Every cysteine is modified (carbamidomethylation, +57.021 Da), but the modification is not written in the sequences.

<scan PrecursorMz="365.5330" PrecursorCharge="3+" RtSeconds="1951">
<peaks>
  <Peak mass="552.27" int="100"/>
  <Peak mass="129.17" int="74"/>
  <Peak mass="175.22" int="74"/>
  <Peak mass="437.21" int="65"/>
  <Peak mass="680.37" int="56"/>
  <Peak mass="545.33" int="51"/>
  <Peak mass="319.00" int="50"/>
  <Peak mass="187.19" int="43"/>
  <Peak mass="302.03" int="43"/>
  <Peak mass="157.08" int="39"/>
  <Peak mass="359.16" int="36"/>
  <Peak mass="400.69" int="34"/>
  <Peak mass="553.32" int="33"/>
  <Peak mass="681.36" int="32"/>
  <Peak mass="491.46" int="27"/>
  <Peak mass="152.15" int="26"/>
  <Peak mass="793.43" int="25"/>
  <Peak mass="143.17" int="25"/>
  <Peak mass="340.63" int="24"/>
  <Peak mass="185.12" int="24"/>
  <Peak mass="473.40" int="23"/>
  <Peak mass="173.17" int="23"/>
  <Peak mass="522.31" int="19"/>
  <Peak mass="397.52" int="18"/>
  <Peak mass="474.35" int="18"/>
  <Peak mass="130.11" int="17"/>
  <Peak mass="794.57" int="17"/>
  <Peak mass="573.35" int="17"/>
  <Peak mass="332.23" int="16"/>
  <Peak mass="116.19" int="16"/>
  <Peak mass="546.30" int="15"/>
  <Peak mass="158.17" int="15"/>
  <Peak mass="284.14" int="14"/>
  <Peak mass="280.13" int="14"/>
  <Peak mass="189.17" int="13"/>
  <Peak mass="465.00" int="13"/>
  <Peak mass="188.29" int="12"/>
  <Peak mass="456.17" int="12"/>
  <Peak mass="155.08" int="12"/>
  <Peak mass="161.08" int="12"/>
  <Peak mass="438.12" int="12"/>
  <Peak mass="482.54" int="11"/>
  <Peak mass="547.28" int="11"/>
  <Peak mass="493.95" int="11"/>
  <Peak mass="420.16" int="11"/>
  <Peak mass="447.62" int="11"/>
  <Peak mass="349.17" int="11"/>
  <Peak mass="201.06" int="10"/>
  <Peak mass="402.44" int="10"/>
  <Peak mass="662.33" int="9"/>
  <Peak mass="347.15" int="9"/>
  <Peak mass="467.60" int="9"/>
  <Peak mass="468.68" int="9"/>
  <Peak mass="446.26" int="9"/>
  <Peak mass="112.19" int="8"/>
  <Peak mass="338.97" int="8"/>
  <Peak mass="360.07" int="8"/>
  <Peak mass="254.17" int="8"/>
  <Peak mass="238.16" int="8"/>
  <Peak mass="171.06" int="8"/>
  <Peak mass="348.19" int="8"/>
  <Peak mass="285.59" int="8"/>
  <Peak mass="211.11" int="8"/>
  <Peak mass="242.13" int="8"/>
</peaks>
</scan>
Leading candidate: LSTLKDFDR (0.99)
Modifications: none; Theoretical neutral mass: 1093.5768 Da; Mass error: +0.4 ppm; Share of listed intensity explained: 40%; Backbone bonds with an ion: 7 of 8; Observed mass: 1093.577 Da
Peaks accounted for: y1-H2O (157.08), a2 (173.17), y1 (175.22), b2 (201.06), b3-H2O (284.14), y5^2+ (340.63), y6^2+ (397.52), y3-NH3 (420.16), y3 (437.21), y3 isotope (438.12), y8^2+ (491.46), y4 (552.27), y4 isotope (553.32), y5 (680.37), y5 isotope (681.36), y6 (793.43)

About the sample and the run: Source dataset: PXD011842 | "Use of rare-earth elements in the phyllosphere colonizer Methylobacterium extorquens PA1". Biological source: Methylorubrum extorquens PA1. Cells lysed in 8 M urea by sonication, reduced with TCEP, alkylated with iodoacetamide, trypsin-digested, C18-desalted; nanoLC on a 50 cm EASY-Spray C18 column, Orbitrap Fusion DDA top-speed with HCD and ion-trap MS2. Sample details: strain: PA1; material: bacterial cells. Enzyme: trypsin. MS/MS on Orbitrap Fusion, fragmentation by HCD. Fragment m/z values are accurate only to about 0.5.